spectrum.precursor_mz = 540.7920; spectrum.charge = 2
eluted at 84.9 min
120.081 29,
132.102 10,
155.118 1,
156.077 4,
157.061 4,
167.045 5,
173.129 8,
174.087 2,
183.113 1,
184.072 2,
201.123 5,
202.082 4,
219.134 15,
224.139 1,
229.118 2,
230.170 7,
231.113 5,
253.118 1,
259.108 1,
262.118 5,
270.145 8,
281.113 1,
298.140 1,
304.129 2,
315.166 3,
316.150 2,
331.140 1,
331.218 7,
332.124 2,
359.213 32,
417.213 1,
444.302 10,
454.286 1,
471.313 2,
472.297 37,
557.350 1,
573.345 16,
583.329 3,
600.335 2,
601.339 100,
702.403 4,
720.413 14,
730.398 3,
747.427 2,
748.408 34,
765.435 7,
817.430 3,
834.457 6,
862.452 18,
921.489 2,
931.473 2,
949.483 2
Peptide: (+229.16)-EIEFNSL - very high, 99%
Calculated monoisotopic mass: 1079.5702 Da | Error: -0.7 ppm | Share of listed intensity explained: 84% | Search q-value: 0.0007 | Residues whose order the peaks leave open: none
Peak annotations:
120.081 29 = F immonium,
132.102 10 = y(1),
155.118 1 = none,
156.077 4 = none,
157.061 4 = none,
167.045 5 = none,
173.129 8 = none,
174.087 2 = int(NS-CO),
183.113 1 = none,
184.072 2 = int(NS-H2O),
201.123 5 = y(2)-H2O,
202.082 4 = int(NS),
219.134 15 = y(2),
224.139 1 = none,
229.118 2 = none,
230.170 7 = tag ion,
231.113 5 = none,
253.118 1 = none,
259.108 1 = none,
262.118 5 = int(FN),
270.145 8 = none,
281.113 1 = none,
298.140 1 = none,
304.129 2 = none,
315.166 3 = y(3)-H2O,
316.150 2 = y(3)-NH3,
331.140 1 = none,
331.218 7 = a(1),
332.124 2 = none,
359.213 32 = b(1),
417.213 1 = none,
444.302 10 = a(2),
454.286 1 = b(2)-H2O,
471.313 2 = none,
472.297 37 = b(2),
557.350 1 = none,
573.345 16 = a(3),
583.329 3 = b(3)-H2O,
600.335 2 = none,
601.339 100 = b(3),
702.403 4 = none,
720.413 14 = a(4),
730.398 3 = b(4)-H2O,
747.427 2 = none,
748.408 34 = b(4),
765.435 7 = none,
817.430 3 = none,
834.457 6 = a(5),
862.452 18 = b(5),
921.489 2 = a(6),
931.473 2 = b(6)-H2O,
949.483 2 = b(6)

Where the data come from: The sample analysed here came from Drosophila melanogaster. Sample details: run type: fraction series; strain: w1118; material: thorax (skeletal muscle), male; mixed conditions: age 1 week and 8 weeks; fraction: 8. Cleaved with trypsin. These are HCD spectra acquired on Orbitrap Fusion.